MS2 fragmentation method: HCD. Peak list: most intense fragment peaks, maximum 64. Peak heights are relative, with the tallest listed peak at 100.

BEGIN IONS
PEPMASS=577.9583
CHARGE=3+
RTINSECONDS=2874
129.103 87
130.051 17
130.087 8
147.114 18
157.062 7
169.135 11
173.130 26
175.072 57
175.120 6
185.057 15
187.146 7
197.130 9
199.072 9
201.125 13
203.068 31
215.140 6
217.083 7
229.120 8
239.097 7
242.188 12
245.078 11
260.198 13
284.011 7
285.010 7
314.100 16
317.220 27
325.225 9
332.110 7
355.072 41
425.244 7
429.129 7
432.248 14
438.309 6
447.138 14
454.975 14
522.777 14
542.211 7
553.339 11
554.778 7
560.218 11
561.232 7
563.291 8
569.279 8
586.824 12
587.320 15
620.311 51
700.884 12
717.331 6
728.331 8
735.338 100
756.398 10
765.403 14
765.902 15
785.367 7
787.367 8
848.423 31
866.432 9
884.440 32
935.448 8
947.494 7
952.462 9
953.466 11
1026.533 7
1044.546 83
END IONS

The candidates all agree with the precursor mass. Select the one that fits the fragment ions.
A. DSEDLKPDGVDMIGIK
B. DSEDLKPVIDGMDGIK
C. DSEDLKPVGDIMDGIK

Answer: B
Matching the b and y ions to the spectrum gives 14 for A, 20 for B and 18 for C.

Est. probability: 0.99
Matched peaks:
mz,ion
129.103,y1-H2O
130.087,y1-NH3
147.114,y1
169.135,int. PV-CO
175.072,a2
185.057,b2-H2O
197.130,int. PV
199.072,int. SE-H2O
201.125,int. DL-CO
203.068,b2
217.083,int. SE
229.120,int. DL
242.188,y2-H2O
245.078,int. ED
260.198,y2
314.100,b3-H2O
317.220,y3
325.225,int. KPV
332.110,b3
425.244,int. PVID
429.129,b4-H2O
432.248,y4
438.309,int. LKPV
447.138,b4
522.777,y10^2+
542.211,b5-H2O
560.218,b5
563.291,y5
586.824,y11^2+
620.311,y6
700.884,y13^2+
717.331,y7-H2O
735.338,y7
756.398,y14-H2O^2+
765.403,y14^2+
765.902,y14^2+ iso1
785.367,b7
848.423,y8
866.432,b8-H2O
884.440,b8
947.494,y9
1026.533,y10-H2O
1044.546,y10